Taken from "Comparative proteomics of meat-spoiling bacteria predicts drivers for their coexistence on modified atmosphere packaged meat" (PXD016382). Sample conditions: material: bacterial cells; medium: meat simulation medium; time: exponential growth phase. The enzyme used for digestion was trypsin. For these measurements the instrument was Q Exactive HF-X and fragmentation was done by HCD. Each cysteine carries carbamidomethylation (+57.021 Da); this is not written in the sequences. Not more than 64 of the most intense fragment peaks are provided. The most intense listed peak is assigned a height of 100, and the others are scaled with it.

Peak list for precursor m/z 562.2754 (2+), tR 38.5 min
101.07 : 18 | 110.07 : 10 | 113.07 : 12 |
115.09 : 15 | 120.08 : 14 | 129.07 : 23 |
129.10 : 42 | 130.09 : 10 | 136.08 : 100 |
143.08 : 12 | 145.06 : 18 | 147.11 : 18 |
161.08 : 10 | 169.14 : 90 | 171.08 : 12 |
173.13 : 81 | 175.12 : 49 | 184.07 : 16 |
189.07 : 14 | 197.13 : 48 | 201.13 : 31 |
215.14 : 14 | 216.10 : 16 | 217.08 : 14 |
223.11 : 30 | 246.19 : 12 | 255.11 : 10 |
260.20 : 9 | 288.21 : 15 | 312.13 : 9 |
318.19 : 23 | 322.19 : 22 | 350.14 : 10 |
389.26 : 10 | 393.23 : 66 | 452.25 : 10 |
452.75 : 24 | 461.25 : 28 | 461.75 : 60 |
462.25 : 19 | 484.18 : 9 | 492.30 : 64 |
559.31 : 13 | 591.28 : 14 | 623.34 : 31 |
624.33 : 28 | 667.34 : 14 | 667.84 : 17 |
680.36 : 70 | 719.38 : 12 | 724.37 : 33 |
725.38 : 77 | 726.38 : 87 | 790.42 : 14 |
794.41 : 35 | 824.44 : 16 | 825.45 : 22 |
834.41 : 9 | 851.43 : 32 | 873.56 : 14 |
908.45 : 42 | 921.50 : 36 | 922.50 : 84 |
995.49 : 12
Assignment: AGSGGNGMVAFR, probability 99%
Monoisotopic mass: 1122.5240 Da
Error: +10.9 ppm
Explained intensity: 30%
Protein: GTPase Obg (obgE, A0AAW9JWZ7)
Residues: 12-23
Organism: Carnobacterium maltaromaticum
Observed mass: 1122.536 Da
Order not shown by the fragments: A1-G2
Annotation: 101.07 a2; 120.08 immonium F; 129.07 b2; 175.12 y1; 216.10 b3; 255.11 b4-H2O; 312.13 b5-H2O; 318.19 internal VAF; 322.19 y2; 393.23 y3; 484.18 b7-NH3; 492.30 y4; 623.34 y5; 680.36 y6; 794.41 y7; 834.41 y8-NH3; 851.43 y8; 908.45 y9; 995.49 y10
Probable second peptide in the scan: EGYSEIDVAKETADR, charge 3, m/z 561.61; its peaks: 350.14 b3; 591.28 y5; 719.38 y6; 790.42 y7